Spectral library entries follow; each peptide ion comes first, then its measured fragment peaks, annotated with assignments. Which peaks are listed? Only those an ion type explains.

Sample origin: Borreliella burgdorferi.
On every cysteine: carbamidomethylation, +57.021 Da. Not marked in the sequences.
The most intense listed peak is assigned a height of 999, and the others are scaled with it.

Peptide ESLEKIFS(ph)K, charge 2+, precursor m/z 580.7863
84.08 48 imm K-NH3
86.10 999 imm L/I
102.06 21 a1+
120.08 50 imm F
129.10 176 y1-H2O+
130.09 50 y1-NH3+
147.11 116 y1+
173.13 32 int. SL-CO
189.09 68 a2+
201.12 77 int. SL
215.14 23 int. LE-CO
216.13 23 y2-H3PO4+
217.08 119 b2+
233.16 40 int. IF-CO
240.13 98 int. EK-H2O
243.13 52 int. LE
258.15 54 int. EK
261.16 22 int. IF
312.16 59 b3-H2O+
330.17 127 b3+
371.23 60 int. LEK
431.21 21 a4+
441.20 22 b4-H2O+
458.26 68 int. SLEK
459.21 169 b4+
484.31 48 int. LEKI
587.30 86 b5+
672.39 34 a6+
682.38 118 b6-H2O+
700.39 334 b6+
Estimated probability: 99%

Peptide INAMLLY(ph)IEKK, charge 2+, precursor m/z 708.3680
102.06 49 imm E
129.10 679 y1-H2O+
130.09 78 y1-NH3+
136.08 97 imm Y
147.11 141 y1+
200.14 60 a2+
228.13 295 b2+
404.25 107 y3+
517.34 158 y4+
760.36 394 y5+
873.44 999 y6+
986.53 504 y7+
Estimated probability: 95%

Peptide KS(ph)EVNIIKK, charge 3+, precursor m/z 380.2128
84.04 150 imm E-H2O
84.08 535 imm K-NH3
86.10 806 imm L/I
101.11 48 a1+
102.06 134 imm E
129.10 999 y1-H2O+
130.09 288 y1-NH3+
147.11 416 y1+
257.20 76 y2-H2O+
275.21 282 y2+
388.29 237 y3+
501.38 489 y4+
Estimated probability: 98%